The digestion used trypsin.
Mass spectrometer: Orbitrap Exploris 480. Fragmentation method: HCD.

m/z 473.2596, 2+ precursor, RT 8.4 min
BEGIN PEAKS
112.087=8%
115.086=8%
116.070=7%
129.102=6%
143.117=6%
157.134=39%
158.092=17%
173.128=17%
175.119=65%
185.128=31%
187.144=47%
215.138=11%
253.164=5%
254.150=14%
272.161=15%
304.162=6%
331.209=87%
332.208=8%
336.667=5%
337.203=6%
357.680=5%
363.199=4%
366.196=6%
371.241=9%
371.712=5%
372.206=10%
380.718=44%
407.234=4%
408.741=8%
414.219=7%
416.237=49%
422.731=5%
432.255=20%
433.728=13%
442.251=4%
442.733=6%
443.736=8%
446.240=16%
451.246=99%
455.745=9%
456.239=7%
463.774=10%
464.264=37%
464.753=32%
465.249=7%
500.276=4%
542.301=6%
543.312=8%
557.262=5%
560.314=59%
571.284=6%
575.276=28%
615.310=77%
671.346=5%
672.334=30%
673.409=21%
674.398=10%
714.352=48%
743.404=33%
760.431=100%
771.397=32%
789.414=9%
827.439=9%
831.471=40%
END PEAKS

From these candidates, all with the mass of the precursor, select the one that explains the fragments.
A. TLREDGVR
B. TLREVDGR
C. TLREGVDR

Choice A, TLREDGVR. Matched ions (b and y): 13 for A, 9 for B and 9 for C.

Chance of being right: 0.99
Ions assigned:
imm R-NH3 112.09
y1-NH3 158.09
y1 175.12
a2 187.14
b2 215.14
y3 331.21
b6++ 336.67
y6-NH3++ 357.68
y6++ 366.20
b3 371.24
y7-NH3++ 414.22
y7++ 422.73
y4 446.24
precursor-NH3++ 464.75
b4 500.28
y5-H2O 557.26
y5 575.28
b5 615.31
b6 672.33
y6-NH3 714.35
a7 743.40
b7 771.40
y7-NH3 827.44
Looks chimeric with: LASIQKER [z=2] - b2 185.13, b3 272.16, y2 304.16, y3 432.26, y4 560.31, y6 760.43, y7 831.47